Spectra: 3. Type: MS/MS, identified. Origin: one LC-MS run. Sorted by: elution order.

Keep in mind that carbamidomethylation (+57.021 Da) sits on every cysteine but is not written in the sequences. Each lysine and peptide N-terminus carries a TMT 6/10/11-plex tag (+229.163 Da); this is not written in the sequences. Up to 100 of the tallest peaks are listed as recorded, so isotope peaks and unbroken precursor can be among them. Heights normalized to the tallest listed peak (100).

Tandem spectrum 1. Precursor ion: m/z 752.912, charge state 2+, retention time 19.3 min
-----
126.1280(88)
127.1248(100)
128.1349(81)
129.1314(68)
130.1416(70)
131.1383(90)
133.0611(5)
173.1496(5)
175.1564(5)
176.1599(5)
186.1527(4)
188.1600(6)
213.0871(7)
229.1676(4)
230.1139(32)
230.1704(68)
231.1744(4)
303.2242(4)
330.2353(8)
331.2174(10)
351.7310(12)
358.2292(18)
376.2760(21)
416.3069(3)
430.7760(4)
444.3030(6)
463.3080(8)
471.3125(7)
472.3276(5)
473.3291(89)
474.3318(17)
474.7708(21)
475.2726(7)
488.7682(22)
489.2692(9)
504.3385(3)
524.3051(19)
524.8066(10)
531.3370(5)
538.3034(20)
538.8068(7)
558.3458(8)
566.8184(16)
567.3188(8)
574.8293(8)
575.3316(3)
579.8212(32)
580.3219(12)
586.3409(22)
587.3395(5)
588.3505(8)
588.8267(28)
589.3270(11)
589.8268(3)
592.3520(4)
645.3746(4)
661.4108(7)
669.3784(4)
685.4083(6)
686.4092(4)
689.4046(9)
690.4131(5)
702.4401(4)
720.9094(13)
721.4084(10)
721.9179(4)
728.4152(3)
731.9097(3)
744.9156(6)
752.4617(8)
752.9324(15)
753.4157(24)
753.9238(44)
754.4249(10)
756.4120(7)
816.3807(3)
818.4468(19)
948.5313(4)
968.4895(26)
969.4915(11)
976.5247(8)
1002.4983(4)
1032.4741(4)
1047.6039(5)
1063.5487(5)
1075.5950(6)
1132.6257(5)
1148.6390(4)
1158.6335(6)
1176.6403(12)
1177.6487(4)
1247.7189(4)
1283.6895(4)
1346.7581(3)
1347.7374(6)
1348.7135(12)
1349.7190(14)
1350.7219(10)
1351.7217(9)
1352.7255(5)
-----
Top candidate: QLDM[Oxidation]SPDPK (prob. 0.99)
Intensity explained: 56% | Backbone bonds with an ion: 7 of 8 | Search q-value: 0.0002
Annotation: 376.28 is y1, 473.33 is y2, 588.35 is y3, 685.41 is y4, 358.23 is b1, 471.31 is b2, 586.34 is b3, 669.38 is b4-CH4SO, 756.41 is b5-CH4SO, 968.49 is b7-CH4SO, 330.24 is a1, 558.35 is a3, 720.91 is prec-CH4SO++, 230.17 is cleaved tag, 126.13 is reporter, 127.12 is reporter, 128.13 is reporter, 129.13 is reporter, 130.14 is reporter, 131.14 is reporter, 231.17 is cleaved tag 13C, 474.33 is y2 13C, 587.34 is b3 13C, 686.41 is y4 13C, 721.41 is prec-CH4SO++ 13C, 969.49 is b7-CH4SO 13C

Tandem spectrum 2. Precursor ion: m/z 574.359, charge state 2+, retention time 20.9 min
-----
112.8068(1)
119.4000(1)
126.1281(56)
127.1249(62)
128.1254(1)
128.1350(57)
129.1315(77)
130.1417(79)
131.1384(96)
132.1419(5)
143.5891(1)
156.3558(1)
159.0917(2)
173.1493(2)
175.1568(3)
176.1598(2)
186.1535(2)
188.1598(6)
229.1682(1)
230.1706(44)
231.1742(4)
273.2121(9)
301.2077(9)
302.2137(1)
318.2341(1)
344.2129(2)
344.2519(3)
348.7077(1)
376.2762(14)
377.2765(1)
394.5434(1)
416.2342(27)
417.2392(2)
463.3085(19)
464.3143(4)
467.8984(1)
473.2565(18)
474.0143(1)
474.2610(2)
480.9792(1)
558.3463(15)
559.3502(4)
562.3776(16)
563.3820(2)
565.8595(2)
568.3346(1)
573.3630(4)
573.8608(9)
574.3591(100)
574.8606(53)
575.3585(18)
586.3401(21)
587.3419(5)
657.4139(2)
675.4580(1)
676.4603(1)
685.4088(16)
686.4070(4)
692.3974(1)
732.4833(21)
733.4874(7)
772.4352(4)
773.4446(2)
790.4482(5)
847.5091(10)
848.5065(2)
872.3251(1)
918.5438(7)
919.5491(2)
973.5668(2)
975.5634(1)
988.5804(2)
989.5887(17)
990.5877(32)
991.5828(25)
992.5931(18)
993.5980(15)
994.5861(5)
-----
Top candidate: ADGIVSK (prob. 0.99)
Intensity explained: 83% | Backbone bonds with an ion: 6 of 6 | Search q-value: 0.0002
Annotation: 376.28 is y1, 463.31 is y2, 562.38 is y3, 675.46 is y4, 732.48 is y5, 847.51 is y6, 301.21 is b1, 416.23 is b2, 473.26 is b3, 586.34 is b4, 685.41 is b5, 772.44 is b6, 568.33 is b4-H2O, 273.21 is a1, 558.35 is a4, 657.41 is a5, 574.36 is prec++, 230.17 is cleaved tag, 126.13 is reporter, 127.12 is reporter, 128.13 is reporter, 128.14 is reporter, 129.13 is reporter, 130.14 is reporter, 131.14 is reporter, 132.14 is reporter 13C, 231.17 is cleaved tag 13C, 302.21 is b1 13C, 377.28 is y1 13C, 417.24 is b2 13C, 464.31 is y2 13C, 474.26 is b3 13C, 559.35 is a4 13C, 563.38 is y3 13C, 574.86 is prec++ 13C, 575.36 is prec++ 13C2, 587.34 is b4 13C, 676.46 is y4 13C, 686.41 is b5 13C, 733.49 is y5 13C, 773.44 is b6 13C, 848.51 is y6 13C

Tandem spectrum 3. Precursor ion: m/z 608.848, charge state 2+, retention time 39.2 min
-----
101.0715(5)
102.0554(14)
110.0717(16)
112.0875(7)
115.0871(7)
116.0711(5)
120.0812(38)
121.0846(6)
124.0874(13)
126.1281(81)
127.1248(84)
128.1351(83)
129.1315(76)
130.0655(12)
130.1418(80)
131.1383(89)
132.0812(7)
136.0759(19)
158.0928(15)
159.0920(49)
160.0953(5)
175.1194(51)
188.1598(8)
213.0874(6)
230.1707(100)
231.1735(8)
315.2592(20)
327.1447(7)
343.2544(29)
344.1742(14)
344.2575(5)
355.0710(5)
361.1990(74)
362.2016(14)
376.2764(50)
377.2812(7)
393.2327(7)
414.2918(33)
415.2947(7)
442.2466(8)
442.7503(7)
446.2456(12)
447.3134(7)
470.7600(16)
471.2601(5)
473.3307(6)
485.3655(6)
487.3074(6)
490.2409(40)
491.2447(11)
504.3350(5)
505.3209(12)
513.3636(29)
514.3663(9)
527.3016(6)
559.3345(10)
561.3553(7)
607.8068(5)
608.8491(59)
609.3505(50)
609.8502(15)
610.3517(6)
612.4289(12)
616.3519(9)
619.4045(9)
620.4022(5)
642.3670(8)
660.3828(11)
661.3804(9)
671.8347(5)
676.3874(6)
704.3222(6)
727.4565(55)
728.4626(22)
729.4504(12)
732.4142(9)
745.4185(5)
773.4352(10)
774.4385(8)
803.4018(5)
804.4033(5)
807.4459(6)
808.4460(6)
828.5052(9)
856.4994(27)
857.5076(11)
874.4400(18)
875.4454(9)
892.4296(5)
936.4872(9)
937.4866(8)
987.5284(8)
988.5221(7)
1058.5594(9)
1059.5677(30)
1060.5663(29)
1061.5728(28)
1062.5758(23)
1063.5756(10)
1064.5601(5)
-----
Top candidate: LAVVDEWR (prob. 0.99)
Intensity explained: 68% | Backbone bonds with an ion: 7 of 7 | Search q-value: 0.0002
Annotation: 175.12 is y1, 361.20 is y2, 490.24 is y3, 803.40 is y6, 874.44 is y7, 343.25 is b1, 414.29 is b2, 513.36 is b3, 612.43 is b4, 727.46 is b5, 856.50 is b6, 158.09 is y1-NH3, 344.17 is y2-NH3, 315.26 is a1, 485.37 is a3, 828.51 is a6, 608.85 is prec++, 102.06 is immonium E, 112.09 is immonium R-NH3, 159.09 is immonium W, 230.17 is cleaved tag, 126.13 is reporter, 127.12 is reporter, 128.14 is reporter, 129.13 is reporter, 130.14 is reporter, 131.14 is reporter, 160.10 is immonium W 13C, 231.17 is cleaved tag 13C, 344.26 is b1 13C, 362.20 is y2 13C, 415.29 is b2 13C, 491.24 is y3 13C, 514.37 is b3 13C, 609.35 is prec++ 13C, 609.85 is prec++ 13C2, 610.35 is prec++ 13C3, 728.46 is b5 13C, 804.40 is y6 13C, 857.51 is b6 13C, 875.45 is y7 13C

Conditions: Taxonomy: Homo sapiens. Quantitative proteomics comparing synovial tissue from rheumatoid arthritis and osteoarthritis patients undergoing joint replacement. Patient samples were pooled into three groups per disease, TMT-labelled, combined into one multiplex and fractionated by high pH reversed phase; each run is one fraction of the mixed sample. The digest was prepared with trypsin. Peptides were fragmented with HCD and the spectra were recorded on Q Exactive.